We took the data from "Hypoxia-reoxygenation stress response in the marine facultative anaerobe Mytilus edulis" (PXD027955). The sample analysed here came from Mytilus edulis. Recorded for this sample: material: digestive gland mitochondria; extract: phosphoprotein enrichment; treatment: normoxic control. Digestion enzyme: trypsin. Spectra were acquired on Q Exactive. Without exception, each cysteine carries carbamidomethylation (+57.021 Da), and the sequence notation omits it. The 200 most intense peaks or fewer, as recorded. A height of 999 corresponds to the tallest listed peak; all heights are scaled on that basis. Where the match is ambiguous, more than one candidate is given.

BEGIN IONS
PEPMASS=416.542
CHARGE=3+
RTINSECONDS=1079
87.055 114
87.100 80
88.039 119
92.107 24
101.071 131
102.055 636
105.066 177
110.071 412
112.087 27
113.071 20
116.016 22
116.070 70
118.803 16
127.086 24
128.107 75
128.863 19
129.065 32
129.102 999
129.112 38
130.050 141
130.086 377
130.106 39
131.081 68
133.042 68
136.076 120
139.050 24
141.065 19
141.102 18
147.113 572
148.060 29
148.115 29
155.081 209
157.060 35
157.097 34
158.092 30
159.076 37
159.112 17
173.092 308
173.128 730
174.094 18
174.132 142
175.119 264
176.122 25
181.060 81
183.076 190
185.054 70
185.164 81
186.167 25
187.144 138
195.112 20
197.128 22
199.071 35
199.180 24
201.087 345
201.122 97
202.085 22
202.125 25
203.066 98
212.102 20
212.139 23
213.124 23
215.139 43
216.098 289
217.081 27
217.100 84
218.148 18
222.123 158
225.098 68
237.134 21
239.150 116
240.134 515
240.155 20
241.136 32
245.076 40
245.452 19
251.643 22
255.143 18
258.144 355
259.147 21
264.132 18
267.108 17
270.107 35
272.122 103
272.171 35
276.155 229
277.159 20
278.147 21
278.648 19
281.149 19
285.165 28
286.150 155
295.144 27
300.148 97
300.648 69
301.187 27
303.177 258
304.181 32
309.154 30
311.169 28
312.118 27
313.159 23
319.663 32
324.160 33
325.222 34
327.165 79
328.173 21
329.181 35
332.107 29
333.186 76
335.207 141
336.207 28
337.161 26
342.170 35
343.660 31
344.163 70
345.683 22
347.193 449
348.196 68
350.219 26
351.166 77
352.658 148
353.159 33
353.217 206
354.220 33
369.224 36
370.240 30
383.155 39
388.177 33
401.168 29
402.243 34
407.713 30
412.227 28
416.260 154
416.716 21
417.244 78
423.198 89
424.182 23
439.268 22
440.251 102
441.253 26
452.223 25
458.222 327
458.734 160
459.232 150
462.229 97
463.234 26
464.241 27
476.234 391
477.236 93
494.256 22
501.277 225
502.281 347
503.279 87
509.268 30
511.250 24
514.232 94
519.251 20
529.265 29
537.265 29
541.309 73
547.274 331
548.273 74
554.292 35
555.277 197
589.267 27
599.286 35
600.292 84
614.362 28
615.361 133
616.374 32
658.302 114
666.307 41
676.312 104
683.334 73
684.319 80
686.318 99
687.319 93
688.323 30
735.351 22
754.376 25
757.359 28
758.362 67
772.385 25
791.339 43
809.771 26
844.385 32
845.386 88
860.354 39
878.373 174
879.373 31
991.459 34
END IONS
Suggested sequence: QKISDEAEAEK
Assignment confidence: near certain, 99%
Modified residues: none
Molecular formula: C51H86N14O22
Calculated monoisotopic mass: 1246.6041 Da
Share of listed intensity explained: 42%
Precursor neutral mass: 1246.604 Da
Annotation: 88.039 = immonium D, 101.071 = a1, 102.055 = immonium E, 129.102 = y1-H2O, 130.086 = y1-NH3, 147.113 = y1, 148.115 = y1 iso1, 239.150 = b2-H2O, 240.134 = b2-NH3, 240.155 = b2-H2O iso1, 241.136 = b2-NH3 iso1, 258.144 = y2-H2O, 259.147 = y2-H2O iso1, 272.122 = int AEA, 276.155 = y2, 277.159 = y2 iso1, 329.181 = y3-H2O, 332.107 = int SDE, 342.170 = b6-H2O²⁺, 347.193 = y3, 348.196 = y3 iso1, 353.217 = b3-NH3, 354.220 = b3-NH3 iso1, 370.240 = b3, 401.168 = int EAEA, 439.268 = b4-H2O, 440.251 = b4-NH3, 441.253 = b4-NH3 iso1, 458.222 = y4-H2O, 476.234 = y4, 477.236 = y4 iso1, 529.265 = y5-H2O, 547.274 = y5, 548.273 = y5 iso1, 554.292 = b5-H2O, 555.277 = b5-NH3, 658.302 = y6-H2O, 676.312 = y6, 683.334 = b6-H2O, 684.319 = b6-NH3, 754.376 = b7-H2O, 772.385 = b7, 791.339 = y7, 860.354 = y8-H2O, 878.373 = y8, 879.373 = y8 iso1, 991.459 = y9